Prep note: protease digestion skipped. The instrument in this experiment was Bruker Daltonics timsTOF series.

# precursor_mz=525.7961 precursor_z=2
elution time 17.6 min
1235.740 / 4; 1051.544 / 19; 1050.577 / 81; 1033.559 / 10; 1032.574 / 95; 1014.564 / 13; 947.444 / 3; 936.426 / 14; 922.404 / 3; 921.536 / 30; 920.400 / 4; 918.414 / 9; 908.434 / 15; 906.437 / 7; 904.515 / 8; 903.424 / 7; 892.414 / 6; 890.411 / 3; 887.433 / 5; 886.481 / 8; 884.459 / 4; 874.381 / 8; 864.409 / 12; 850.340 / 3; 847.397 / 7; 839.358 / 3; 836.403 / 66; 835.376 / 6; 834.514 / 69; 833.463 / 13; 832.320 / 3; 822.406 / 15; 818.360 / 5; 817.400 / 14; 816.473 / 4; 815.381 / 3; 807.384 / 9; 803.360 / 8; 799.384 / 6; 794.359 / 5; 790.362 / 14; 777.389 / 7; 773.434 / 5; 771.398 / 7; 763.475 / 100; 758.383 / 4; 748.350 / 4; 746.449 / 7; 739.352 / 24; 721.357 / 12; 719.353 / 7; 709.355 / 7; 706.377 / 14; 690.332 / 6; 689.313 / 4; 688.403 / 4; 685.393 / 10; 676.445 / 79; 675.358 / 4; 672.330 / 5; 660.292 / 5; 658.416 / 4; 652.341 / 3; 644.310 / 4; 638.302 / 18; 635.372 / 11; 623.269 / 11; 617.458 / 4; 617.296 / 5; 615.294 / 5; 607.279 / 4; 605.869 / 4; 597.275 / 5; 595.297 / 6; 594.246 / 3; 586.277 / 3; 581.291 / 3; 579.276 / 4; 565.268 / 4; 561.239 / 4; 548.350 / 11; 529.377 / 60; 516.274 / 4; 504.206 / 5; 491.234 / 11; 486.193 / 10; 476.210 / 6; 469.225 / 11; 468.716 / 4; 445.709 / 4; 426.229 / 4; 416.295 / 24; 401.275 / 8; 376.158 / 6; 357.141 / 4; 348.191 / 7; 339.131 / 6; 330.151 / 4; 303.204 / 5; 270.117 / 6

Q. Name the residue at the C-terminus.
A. Lysine, symbol K.

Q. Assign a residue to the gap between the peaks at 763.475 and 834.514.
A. Gap of 71.039 observed, consistent with residue mass 71.037 for alanine (A).

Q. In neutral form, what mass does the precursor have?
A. 1049.578 Da, found by subtracting 1.00728 from the m/z and multiplying the difference by 2.

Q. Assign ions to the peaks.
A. 416.295 is y3 +IRK, 529.377 is y4 +L, 676.445 is y5 +F, 763.475 is y6 +S, 834.514 is y7 +A, 921.536 is y8 +S, 746.449 is y6-NH3, 357.141 is b4-H2O, 504.206 is b5-H2O, 886.481 is b8-H2O, 1050.577 is prec, 348.191 is SFL internal

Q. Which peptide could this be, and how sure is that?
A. ESASFLIRK
Match probability: 99%

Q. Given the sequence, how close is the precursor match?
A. Calculated m/z 525.8007 implies an error of -8.8 ppm.

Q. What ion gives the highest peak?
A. You are looking at y6 at m/z 763.475, which corresponds to the last 6 residues (SFLIRK), charge 1+.